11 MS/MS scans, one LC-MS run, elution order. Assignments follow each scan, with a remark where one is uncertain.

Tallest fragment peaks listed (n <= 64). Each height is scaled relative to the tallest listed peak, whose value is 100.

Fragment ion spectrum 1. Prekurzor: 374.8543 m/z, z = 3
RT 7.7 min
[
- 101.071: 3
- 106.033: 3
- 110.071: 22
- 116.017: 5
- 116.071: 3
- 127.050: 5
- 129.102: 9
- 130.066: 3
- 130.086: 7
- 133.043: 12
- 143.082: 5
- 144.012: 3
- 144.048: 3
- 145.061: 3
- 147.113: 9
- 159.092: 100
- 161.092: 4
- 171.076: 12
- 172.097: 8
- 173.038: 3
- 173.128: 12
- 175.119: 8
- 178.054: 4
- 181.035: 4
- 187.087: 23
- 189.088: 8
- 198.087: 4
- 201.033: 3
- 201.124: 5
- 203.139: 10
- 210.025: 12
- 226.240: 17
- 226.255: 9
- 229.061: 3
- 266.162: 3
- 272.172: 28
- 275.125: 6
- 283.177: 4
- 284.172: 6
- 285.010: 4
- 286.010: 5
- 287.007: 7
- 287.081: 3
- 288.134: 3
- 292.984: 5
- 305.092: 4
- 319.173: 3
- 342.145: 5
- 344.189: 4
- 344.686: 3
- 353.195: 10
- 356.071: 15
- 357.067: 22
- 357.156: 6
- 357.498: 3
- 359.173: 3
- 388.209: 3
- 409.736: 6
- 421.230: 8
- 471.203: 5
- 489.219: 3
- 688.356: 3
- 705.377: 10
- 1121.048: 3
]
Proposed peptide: C[Carbamidomethyl]GSLGNIHHK (confident, 99%)
Elemental formula: C46H75N17O14S
Intensity explained: 21%
Backbone bonds with an ion: 5 of 9
Stretches of unproven order: C1-S3, G5-I7
Ion assignments:
  147.113 y_1
  284.172 y_2
  421.230 y_3
  705.377 y_6
  353.195 y_6^2
  409.736 y_7^2
  305.092 b_3
  129.102 y_1-H2O
  130.086 y_1-NH3
  266.162 y_2-H2O
  688.356 y_6-NH3
  287.081 b_3-H2O
  133.043 a_1
  110.071 Imm-H

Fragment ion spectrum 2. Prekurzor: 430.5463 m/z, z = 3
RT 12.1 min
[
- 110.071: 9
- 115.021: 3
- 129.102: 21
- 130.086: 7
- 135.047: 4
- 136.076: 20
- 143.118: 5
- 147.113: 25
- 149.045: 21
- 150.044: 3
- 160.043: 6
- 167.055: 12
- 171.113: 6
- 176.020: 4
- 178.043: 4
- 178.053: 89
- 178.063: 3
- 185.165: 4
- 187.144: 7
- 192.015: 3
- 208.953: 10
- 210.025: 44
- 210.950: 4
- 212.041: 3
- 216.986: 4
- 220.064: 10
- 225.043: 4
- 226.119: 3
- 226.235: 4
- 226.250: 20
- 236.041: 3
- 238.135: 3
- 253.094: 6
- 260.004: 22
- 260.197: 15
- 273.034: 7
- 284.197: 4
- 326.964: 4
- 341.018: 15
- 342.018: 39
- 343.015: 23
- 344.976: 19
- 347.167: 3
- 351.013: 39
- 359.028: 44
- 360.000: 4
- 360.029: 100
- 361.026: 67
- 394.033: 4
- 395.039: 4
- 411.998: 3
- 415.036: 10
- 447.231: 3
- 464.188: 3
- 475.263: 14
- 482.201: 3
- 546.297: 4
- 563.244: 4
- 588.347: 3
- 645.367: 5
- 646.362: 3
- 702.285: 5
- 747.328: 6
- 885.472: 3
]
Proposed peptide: DHAGTYGLGDRK (probable, 85%)
Elemental formula: C54H84N18O19
Intensity explained: 14%
Backbone bonds with an ion: 6 of 11
Specificity: one end was not made by the enzyme
Stretches of unproven order: D1-H2, A3-T5, G9-R11
Ion assignments:
  147.113 y_1
  475.263 y_4
  238.135 y_4^2
  588.347 y_5
  645.367 y_6
  253.094 b_2
  482.201 b_5
  702.285 b_7
  129.102 y_1-H2O
  130.086 y_1-NH3
  464.188 b_5-H2O
  110.071 Imm-H
  136.076 Imm-Y

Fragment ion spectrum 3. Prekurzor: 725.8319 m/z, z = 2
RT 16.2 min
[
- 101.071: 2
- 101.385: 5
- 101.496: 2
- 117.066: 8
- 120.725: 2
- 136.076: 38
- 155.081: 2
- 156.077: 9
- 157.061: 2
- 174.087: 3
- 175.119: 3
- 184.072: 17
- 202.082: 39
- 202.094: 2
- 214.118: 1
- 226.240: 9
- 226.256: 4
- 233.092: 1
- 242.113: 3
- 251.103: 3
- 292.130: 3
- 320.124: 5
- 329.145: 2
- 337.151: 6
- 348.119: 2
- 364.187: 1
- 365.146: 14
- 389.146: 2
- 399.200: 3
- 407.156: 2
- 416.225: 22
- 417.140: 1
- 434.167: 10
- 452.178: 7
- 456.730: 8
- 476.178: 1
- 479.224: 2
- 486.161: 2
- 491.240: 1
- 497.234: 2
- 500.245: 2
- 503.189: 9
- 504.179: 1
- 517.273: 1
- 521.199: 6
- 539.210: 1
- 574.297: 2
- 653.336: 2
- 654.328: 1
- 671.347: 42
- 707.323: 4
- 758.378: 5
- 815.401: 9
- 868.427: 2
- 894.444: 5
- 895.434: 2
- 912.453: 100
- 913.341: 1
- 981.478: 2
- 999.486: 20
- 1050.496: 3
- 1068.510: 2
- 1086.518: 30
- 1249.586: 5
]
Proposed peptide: [Carbamidomethyl]-SGYSSPGSPGTPGSR (likely, 70%)
Ion assignments:
  175.119 y_1
  416.225 y_4
  517.273 y_5
  574.297 y_6
  671.347 y_7
  758.378 y_8
  815.401 y_9
  912.453 y_10
  456.730 y_10^2
  999.486 y_11
  500.245 y_11^2
  1086.518 y_12
  1249.586 y_13
  202.082 b_2
  365.146 b_3
  452.178 b_4
  539.210 b_5
  399.200 y_4-NH3
  653.336 y_7-H2O
  894.444 y_10-H2O
  895.434 y_10-NH3
  981.478 y_11-H2O
  491.240 y_11-H2O^2
  1068.510 y_12-H2O
  184.072 b_2-H2O
  434.167 b_4-H2O
  521.199 b_5-H2O
  117.066 a_1
  174.087 a_2
  337.151 a_3
  155.081 int PG
  233.092 int YS-H2O
  242.113 int SPG
  251.103 int YS
  329.145 int SSPG
  497.234 int PGSPGT
  136.076 Imm-Y

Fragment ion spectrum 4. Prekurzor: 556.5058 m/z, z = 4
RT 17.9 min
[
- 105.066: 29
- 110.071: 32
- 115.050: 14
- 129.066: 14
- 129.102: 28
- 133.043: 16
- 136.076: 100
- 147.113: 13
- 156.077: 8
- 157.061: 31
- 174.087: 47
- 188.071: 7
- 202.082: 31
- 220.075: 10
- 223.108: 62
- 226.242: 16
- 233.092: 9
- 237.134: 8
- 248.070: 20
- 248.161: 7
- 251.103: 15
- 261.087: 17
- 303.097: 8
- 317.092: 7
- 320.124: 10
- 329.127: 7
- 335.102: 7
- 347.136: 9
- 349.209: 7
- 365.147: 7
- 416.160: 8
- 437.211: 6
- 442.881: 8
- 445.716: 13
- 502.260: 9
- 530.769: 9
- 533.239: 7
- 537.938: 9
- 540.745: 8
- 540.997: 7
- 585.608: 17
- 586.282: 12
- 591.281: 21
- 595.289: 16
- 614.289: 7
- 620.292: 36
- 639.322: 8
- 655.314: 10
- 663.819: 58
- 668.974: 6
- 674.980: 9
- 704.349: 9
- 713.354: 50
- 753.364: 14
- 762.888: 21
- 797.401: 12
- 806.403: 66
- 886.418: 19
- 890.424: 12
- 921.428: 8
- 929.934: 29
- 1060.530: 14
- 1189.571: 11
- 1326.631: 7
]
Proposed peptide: NSYSC[Carbamidomethyl]SVVHEGLHNHH[Oxidation]TTK (possible, 55%); else NSYSC[Carbamidomethyl]SVVHEGLHNH[Oxidation]HTTK (unlikely, 20%)
The fragments leave the site open.
Ion assignments, assuming the first:
  147.113 y_1
  248.161 y_2
  349.209 y_3
  502.260 y_4
  639.322 y_5
  753.364 y_6
  890.424 y_7
  445.716 y_7^2
  1060.530 y_9
  530.769 y_9^2
  1189.571 y_10
  595.289 y_10^2
  1326.631 y_11
  663.819 y_11^2
  442.881 y_11^3
  713.354 y_12^2
  762.888 y_13^2
  806.403 y_14^2
  537.938 y_14^3
  886.418 y_15^2
  591.281 y_15^3
  929.934 y_16^2
  620.292 y_16^3
  202.082 b_2
  365.147 b_3
  129.102 y_1-H2O
  586.282 y_10-H2O^2
  704.349 y_12-H2O^2
  797.401 y_14-H2O^2
  921.428 y_16-NH3^2
  347.136 b_3-H2O
  174.087 a_2
  220.075 int SC[Carbamidomethyl]-CO
  223.108 int SY-CO
  233.092 int SY-H2O
  237.134 int VH
  248.070 int SC[Carbamidomethyl]
  251.103 int SY
  317.092 int SC[Carbamidomethyl]S-H2O
  335.102 int SC[Carbamidomethyl]S
  110.071 Imm-H
  133.043 Imm-C(cam)
  136.076 Imm-Y

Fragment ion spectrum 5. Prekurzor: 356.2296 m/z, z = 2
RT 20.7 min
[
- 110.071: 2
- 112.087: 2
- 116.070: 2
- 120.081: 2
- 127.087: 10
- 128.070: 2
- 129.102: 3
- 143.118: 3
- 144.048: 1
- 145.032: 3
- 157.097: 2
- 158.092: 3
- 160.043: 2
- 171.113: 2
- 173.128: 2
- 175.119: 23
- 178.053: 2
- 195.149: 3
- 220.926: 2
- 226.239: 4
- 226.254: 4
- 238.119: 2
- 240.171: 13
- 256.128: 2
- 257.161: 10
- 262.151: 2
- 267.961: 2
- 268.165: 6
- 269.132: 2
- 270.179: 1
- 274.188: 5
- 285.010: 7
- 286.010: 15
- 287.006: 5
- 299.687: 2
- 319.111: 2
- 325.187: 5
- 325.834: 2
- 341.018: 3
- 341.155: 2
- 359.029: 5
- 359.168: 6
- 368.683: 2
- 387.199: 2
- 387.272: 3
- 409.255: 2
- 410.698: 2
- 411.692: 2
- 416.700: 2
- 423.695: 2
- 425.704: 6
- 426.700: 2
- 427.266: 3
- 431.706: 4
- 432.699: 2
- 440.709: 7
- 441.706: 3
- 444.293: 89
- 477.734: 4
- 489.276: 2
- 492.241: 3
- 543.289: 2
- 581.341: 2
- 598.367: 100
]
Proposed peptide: LGPGLRV (probable, 90%)
Elemental formula: C32H58N10O8
Intensity explained: 58%
Backbone bonds with an ion: 5 of 6
Specificity: one end was not made by the enzyme
Stretches of unproven order: R6-V7
Ion assignments:
  274.188 y_2
  387.272 y_3
  444.293 y_4
  598.367 y_6
  299.687 y_6^2
  171.113 b_2
  268.165 b_3
  325.187 b_4
  257.161 y_2-NH3
  427.266 y_4-NH3
  581.341 y_6-NH3
  143.118 a_2
  240.171 a_3
  112.087 Imm-R-NH3

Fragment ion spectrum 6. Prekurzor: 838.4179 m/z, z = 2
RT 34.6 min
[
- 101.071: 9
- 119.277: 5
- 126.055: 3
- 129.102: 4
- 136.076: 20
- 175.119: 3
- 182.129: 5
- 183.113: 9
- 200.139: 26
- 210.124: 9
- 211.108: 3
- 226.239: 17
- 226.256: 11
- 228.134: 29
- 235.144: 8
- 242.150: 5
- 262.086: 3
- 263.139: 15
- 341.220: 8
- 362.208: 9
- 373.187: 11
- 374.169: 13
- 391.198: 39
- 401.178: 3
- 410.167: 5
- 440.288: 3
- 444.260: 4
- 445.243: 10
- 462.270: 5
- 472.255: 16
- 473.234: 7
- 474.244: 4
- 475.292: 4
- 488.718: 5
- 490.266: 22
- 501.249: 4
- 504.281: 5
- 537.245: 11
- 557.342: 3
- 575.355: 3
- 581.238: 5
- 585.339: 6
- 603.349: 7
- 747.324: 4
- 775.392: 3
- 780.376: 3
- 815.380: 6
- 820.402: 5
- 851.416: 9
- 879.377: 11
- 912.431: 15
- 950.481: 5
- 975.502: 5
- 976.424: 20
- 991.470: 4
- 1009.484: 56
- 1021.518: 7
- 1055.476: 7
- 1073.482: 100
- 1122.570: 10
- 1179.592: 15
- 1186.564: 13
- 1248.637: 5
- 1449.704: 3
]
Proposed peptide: QVYVLPPPEEEM[Oxidation]TK (likely, 75%); else QVYVLPPP[Oxidation]EEEMTK (unlikely, 15%)
The fragments leave the site open.
Ion assignments, assuming the first:
  879.377 y_7
  976.424 y_8
  488.718 y_8^2
  1073.482 y_9
  537.245 y_9^2
  1186.564 y_10
  228.134 b_2
  391.198 b_3
  490.266 b_4
  603.349 b_5
  129.102 y_1-H2O
  815.380 y_7-CH4SO
  912.431 y_8-CH4SO
  1009.484 y_9-CH4SO
  1055.476 y_9-H2O
  1122.570 y_10-CH4SO
  210.124 b_2-H2O
  211.108 b_2-NH3
  373.187 b_3-H2O
  374.169 b_3-NH3
  472.255 b_4-H2O
  585.339 b_5-H2O
  101.071 a_1
  200.139 a_2
  462.270 a_4
  575.355 a_5
  235.144 int VY-CO
  263.139 int VY
  362.208 int VYV
  475.292 int VYVL
  136.076 Imm-Y

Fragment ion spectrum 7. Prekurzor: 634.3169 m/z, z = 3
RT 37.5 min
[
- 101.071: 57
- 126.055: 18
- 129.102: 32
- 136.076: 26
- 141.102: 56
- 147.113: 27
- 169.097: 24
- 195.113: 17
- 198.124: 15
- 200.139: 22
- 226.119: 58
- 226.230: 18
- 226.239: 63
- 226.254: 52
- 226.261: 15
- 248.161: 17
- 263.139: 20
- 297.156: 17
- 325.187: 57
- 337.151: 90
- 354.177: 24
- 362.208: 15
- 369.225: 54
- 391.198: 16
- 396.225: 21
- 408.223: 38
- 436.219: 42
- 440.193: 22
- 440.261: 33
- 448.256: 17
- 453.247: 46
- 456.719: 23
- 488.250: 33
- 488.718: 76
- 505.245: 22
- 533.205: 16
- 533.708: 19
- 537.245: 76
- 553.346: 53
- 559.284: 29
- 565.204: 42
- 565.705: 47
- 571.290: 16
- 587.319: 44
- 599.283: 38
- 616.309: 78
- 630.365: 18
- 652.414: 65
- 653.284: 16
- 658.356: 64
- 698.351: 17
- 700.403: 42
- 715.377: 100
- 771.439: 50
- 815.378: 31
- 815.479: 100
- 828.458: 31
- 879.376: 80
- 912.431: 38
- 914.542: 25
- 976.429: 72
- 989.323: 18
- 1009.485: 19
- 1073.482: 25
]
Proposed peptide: [Carbamidomethyl]-APQVYVLPPPEEEM[Oxidation]TK (unlikely, 30%)
Ion assignments:
  147.113 y_1
  248.161 y_2
  653.284 y_5
  879.376 y_7
  440.193 y_7^2
  976.429 y_8
  488.718 y_8^2
  1073.482 y_9
  537.245 y_9^2
  226.119 b_2
  354.177 b_3
  453.247 b_4
  616.309 b_5
  715.377 b_6
  828.458 b_7
  129.102 y_1-H2O
  815.378 y_7-CH4SO
  912.431 y_8-CH4SO
  456.719 y_8-CH4SO^2
  1009.485 y_9-CH4SO
  505.245 y_9-CH4SO^2
  337.151 b_3-NH3
  436.219 b_4-NH3
  599.283 b_5-NH3
  698.351 b_6-NH3
  101.071 a_1
  198.124 a_2
  195.113 int PP
  263.139 int VY
  325.187 int PQV
  362.208 int VYV
  391.198 int QVY
  488.250 int PQVY
  587.319 int PQVYV
  700.403 int PQVYVL
  136.076 Imm-Y

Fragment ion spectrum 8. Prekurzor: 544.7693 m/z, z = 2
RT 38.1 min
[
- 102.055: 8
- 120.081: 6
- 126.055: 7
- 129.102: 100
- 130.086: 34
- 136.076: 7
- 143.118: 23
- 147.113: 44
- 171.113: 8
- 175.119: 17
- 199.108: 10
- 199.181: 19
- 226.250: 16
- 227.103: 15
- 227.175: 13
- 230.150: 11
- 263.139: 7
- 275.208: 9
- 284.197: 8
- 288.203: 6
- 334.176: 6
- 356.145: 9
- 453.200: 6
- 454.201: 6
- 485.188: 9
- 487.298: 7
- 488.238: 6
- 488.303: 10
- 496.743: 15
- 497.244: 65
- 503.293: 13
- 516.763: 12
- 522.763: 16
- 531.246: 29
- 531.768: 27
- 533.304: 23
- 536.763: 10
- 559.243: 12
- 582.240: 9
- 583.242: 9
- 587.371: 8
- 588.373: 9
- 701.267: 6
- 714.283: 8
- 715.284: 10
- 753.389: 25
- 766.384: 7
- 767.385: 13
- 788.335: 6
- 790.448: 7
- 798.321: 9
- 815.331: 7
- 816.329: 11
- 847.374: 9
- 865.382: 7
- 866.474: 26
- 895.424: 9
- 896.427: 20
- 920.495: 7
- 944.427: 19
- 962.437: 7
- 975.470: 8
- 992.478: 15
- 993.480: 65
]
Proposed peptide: PPEEEMTKK (likely, 75%)
Ion assignments:
  147.113 y_1
  275.208 y_2
  453.200 b_4
  582.240 b_5
  129.102 y_1-H2O
  130.086 y_1-NH3
  102.055 Imm-E

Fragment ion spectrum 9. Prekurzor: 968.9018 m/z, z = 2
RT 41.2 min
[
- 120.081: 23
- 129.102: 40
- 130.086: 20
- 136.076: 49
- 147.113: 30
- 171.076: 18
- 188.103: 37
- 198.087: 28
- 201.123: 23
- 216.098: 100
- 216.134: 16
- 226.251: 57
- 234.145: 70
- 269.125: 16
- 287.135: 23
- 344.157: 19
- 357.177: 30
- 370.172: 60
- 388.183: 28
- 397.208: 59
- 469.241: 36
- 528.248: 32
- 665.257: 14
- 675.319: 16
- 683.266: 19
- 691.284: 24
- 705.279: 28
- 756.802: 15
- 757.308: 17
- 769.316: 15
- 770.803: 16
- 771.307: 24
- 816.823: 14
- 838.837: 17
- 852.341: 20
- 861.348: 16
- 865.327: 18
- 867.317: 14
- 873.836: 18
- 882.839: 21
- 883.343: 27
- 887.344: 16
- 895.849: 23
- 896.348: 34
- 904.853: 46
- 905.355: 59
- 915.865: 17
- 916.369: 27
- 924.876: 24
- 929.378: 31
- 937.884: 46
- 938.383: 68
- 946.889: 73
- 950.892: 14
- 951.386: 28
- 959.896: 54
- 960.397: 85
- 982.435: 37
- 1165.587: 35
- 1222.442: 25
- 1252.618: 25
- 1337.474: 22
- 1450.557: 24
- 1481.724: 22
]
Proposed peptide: NTATVLDSDGSYFMYSK with a calcium ion in place of two protons (+37.947 Da) (unlocalised) (probable, 90%)
Ion assignments:
  147.113 y_1
  234.145 y_2
  397.208 y_3
  528.248 y_4
  675.319 y_5
  982.435 y_8
  1337.474 y_11
  1450.557 y_12
  216.098 b_2
  287.135 b_3
  388.183 b_4
  129.102 y_1-H2O
  130.086 y_1-NH3
  216.134 y_2-H2O
  198.087 b_2-H2O
  269.125 b_3-H2O
  370.172 b_4-H2O
  469.241 b_5-H2O
  188.103 a_2
  959.896 parent-H2O^2
  960.397 parent-NH3^2
  201.123 int TV
  120.081 Imm-F
  136.076 Imm-Y

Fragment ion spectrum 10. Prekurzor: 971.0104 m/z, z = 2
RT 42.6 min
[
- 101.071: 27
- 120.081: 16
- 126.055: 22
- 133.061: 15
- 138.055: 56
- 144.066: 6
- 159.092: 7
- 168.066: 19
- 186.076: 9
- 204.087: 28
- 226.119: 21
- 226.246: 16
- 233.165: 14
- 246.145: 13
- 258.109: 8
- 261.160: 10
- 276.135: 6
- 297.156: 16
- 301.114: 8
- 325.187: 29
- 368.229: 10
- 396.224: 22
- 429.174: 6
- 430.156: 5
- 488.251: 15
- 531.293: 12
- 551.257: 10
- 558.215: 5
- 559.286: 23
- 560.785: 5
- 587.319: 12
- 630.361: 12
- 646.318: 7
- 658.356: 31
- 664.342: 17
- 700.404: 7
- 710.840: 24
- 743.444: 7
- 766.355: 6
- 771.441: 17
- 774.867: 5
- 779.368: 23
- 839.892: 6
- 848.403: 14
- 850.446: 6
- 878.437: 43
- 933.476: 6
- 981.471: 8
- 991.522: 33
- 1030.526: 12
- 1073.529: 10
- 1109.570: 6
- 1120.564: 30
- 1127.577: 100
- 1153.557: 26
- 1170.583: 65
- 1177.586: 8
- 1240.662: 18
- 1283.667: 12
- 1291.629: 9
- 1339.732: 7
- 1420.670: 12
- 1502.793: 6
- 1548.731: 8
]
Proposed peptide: not identified

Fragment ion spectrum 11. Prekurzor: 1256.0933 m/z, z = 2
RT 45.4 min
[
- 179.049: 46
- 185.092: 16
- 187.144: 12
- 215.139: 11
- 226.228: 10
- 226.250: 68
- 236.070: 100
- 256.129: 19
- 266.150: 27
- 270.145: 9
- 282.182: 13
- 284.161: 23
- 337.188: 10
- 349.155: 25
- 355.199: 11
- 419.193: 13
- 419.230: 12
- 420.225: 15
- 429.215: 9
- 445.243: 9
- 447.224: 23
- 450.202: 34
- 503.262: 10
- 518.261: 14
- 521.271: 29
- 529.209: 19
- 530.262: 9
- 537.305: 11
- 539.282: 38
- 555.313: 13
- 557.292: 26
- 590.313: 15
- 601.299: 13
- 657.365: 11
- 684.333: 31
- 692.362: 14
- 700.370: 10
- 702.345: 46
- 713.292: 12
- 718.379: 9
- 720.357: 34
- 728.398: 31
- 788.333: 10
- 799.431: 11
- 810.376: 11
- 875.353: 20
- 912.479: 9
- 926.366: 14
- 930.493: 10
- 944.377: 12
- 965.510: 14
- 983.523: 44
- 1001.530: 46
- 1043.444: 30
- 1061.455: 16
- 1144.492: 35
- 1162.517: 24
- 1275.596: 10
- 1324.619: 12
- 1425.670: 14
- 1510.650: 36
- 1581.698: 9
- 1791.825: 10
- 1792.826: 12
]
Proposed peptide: TTAPSVYPLAPVC[Carbamidomethyl]GDTTGSSVTLGC[Carbamidomethyl] (probable, 90%)
Elemental formula: C106H171N27O39S2
Intensity explained: 56%
Backbone bonds with an ion: 8 of 24
Specificity: one end was not made by the enzyme
Stretches of unproven order: T1-V6, P8-L9, P11-V21
Ion assignments:
  179.049 y_1
  236.070 y_2
  349.155 y_3
  450.202 y_4
  1510.650 y_15
  1581.698 y_16
  1791.825 y_18
  557.292 b_6
  720.357 b_7
  930.493 b_9
  1001.530 b_10
  185.092 b_2-H2O
  256.129 b_3-H2O
  539.282 b_6-H2O
  702.345 b_7-H2O
  912.479 b_9-H2O
  983.523 b_10-H2O
  692.362 a_7
  187.144 int TL-CO
  215.139 int TL
  266.150 int PSV-H2O
  270.145 int TAP
  282.182 int PLA
  284.161 int PSV
  355.199 int APSV
  445.243 int YPLA
  447.224 int PSVY
  529.209 int PVC[Carbamidomethyl]GD
  657.365 int PSVYPL
  1792.826 y_18+i

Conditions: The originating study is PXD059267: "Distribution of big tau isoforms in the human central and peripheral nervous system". Sample organism: Homo sapiens. The sample: material: spinal cord. Digested with trypsin. Fragmentation by HCD; spectra measured on Orbitrap Exploris 480.